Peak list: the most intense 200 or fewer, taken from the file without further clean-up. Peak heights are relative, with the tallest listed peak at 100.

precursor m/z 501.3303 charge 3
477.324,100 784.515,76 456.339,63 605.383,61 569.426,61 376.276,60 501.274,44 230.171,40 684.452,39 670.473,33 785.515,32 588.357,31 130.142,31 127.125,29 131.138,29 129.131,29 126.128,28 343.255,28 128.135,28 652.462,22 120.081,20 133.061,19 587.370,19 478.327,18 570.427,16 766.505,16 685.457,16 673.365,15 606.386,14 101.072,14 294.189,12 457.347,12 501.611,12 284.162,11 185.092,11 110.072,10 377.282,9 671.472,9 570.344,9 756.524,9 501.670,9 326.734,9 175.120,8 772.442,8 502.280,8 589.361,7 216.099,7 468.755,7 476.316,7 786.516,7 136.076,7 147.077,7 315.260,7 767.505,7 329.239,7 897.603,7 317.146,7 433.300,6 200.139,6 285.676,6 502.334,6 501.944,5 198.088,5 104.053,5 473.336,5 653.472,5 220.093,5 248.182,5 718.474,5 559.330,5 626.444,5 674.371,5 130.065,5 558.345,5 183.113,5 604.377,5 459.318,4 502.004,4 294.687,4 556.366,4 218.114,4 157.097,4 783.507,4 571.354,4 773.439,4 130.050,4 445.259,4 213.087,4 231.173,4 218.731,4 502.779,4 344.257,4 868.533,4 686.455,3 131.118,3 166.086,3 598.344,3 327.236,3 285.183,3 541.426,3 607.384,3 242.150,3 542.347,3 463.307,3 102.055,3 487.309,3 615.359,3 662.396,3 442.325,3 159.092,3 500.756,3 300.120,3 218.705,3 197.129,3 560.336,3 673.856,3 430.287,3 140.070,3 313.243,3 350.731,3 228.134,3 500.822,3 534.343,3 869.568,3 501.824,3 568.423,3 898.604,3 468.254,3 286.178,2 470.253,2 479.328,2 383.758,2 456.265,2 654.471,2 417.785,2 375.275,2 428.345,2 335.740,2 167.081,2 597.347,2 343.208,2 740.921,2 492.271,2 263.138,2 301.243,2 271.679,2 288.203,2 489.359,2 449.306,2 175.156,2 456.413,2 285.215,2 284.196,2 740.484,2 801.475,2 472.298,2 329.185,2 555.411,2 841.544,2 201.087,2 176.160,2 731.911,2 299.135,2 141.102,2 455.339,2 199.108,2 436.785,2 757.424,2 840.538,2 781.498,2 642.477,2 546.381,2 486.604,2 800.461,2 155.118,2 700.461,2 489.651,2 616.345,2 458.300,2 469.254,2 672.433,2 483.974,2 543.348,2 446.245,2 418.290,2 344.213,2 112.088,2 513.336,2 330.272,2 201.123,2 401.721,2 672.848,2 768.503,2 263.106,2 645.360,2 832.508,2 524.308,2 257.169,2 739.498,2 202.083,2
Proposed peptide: [TMT6plex]-ILLTNIQTK[TMT6plex] (prob. 99%)
Mass error: +3.0 ppm; Explained intensity: 62%; Bond coverage: 8 of 8; Species: Rattus norvegicus; Neutral mass: 1500.969 Da
Peaks accounted for: Q immonium 101.072; tag reporter 126.128; tag reporter 127.125; tag reporter 128.135; tag reporter 129.131; tag reporter 130.142; tag reporter 131.138; internal-TN-H2O 198.088; internal-NI-CO 200.139; internal-TN 216.099; internal-NI 228.134; tag ion 230.171; tag ion 13C 231.173; internal-IQ 242.150; y3-H2O++ 294.189; a1 315.260; internal-LTN 329.185; b1 343.255; b1 13C 344.257; y4-H2O++ 350.731; y1 376.276; y1 13C 377.282; a2 428.345; b2 456.339; b2 13C 457.347; y2-H2O 459.318; y2 477.324; y2 13C 478.327; y2 13C2 479.328; a3 541.426; b3 569.426; b3 13C 570.427; y3-H2O 587.370; y3-NH3 588.357; y3-NH3 13C 589.361; y3 605.383; y3 13C 606.386; y3 13C2 607.384; a4 642.477; b4-H2O 652.462; b4 670.473; b4 13C 671.472; y4-H2O 700.461; y4 718.474; a5 756.524; b5-H2O 766.505; b5-H2O 13C 767.505; b5-H2O 13C2 768.503; b5 784.515; b5 13C 785.515; b5 13C2 786.516; y5 832.508; b6 897.603; b6 13C 898.604

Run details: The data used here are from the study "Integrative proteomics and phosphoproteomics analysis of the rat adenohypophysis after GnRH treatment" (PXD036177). The sample is from Rattus norvegicus. Cleaved with trypsin. The spectra come from Q Exactive HF, and fragmentation was by HCD.